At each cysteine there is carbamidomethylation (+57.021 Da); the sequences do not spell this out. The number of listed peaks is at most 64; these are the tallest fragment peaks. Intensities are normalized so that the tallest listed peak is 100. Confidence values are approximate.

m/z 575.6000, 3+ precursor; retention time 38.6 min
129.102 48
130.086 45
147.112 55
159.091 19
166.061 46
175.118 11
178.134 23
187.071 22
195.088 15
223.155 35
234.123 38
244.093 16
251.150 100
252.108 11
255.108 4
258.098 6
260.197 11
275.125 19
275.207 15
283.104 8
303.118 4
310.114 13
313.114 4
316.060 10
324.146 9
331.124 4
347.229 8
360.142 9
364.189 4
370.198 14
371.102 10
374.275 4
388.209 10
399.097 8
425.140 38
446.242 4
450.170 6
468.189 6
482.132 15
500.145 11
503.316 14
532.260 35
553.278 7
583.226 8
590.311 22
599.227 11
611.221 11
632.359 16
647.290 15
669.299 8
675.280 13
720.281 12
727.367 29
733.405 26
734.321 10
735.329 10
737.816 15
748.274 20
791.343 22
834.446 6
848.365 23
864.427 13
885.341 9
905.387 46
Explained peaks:
147.112,y1
260.197,y2
347.229,y3
590.311,y5
727.367,y6
364.189,y6^2
864.427,y7
669.299,y11^2
737.816,y12^2
251.150,b2
388.209,b3
675.280,b6
129.102,y1-18
130.086,y1-17
370.198,b3-18
223.155,a2
647.290,a6
310.114,internal HGD
313.114,internal NES-18
331.124,internal NES
425.140,internal HGDD
159.091,imm W
Peptide matches:
#1 LHHGDDWHHNESIK 0.99
Modifications: none; Formula: C75H105N25O23; Calculated mass: 1723.7815 Da; Intensity explained: 46%; Observed mass: 1723.778 Da

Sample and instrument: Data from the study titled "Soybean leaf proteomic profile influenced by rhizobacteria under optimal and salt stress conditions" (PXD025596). The sample was taken from Glycine max. Sample conditions: material: leaf; setting: growth chamber, vermiculite; time: 28 days after planting. Digestion of the proteins employed trypsin. The instrument in this experiment was Q Exactive HF.